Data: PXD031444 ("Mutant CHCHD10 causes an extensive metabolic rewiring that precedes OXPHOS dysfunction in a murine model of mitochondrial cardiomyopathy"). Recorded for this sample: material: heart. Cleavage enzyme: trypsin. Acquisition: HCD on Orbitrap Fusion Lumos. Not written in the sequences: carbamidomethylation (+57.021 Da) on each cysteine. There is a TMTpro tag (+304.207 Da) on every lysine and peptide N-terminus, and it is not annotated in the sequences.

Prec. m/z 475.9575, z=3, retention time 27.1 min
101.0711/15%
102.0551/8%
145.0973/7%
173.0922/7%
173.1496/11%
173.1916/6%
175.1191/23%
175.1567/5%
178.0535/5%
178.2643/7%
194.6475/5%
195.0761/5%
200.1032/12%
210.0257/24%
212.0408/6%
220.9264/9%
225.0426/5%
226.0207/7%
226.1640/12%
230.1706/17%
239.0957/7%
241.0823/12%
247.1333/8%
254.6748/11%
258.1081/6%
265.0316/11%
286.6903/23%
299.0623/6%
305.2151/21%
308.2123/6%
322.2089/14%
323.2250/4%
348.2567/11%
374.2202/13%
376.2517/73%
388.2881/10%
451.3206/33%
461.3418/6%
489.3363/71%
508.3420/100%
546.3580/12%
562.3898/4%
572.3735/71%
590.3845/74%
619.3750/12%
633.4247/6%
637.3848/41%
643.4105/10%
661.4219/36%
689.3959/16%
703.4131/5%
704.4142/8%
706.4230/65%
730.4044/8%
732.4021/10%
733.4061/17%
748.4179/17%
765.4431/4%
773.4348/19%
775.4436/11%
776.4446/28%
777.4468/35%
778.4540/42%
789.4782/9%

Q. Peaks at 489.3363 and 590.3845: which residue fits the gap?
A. Gap 101.0482: threonine (T), residue mass 101.0477.

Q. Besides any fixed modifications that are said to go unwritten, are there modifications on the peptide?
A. No, nothing to report.

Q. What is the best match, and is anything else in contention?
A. AITAQEGK, 0.99

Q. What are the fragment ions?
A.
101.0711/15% imm(Q)
102.0551/8% imm(E)
145.0973/7% int(TA-CO)
173.0922/7% int(TA)
173.1496/11% unassigned
173.1916/6% unassigned
175.1191/23% unassigned
175.1567/5% unassigned
178.0535/5% unassigned
178.2643/7% unassigned
194.6475/5% unassigned
195.0761/5% unassigned
200.1032/12% int(AQ)
210.0257/24% unassigned
212.0408/6% unassigned
220.9264/9% unassigned
225.0426/5% unassigned
226.0207/7% unassigned
226.1640/12% y1++
230.1706/17% unassigned
239.0957/7% unassigned
241.0823/12% unassigned
247.1333/8% unassigned
254.6748/11% y2++
258.1081/6% int(QE)
265.0316/11% unassigned
286.6903/23% unassigned
299.0623/6% unassigned
305.2151/21% tag ion
308.2123/6% unassigned
322.2089/14% unassigned
323.2250/4% unassigned
348.2567/11% a1
374.2202/13% y4-H2O++
376.2517/73% b1
388.2881/10% unassigned
451.3206/33% y1
461.3418/6% a2
489.3363/71% b2
508.3420/100% y2
546.3580/12% unassigned
562.3898/4% a3
572.3735/71% b3-H2O
590.3845/74% b3
619.3750/12% y3-H2O
633.4247/6% a4
637.3848/41% y3
643.4105/10% b4-H2O
661.4219/36% b4
689.3959/16% unassigned
703.4131/5% unassigned
704.4142/8% unassigned
706.4230/65% unassigned
730.4044/8% unassigned
732.4021/10% unassigned
733.4061/17% unassigned
748.4179/17% y4-NH3
765.4431/4% y4
773.4348/19% unassigned
775.4436/11% unassigned
776.4446/28% unassigned
777.4468/35% unassigned
778.4540/42% unassigned
789.4782/9% b5

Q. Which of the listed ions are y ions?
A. y1, y2, y3 and y4.

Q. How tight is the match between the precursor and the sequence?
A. Theory gives m/z 475.9568; the error is then +1.6 ppm.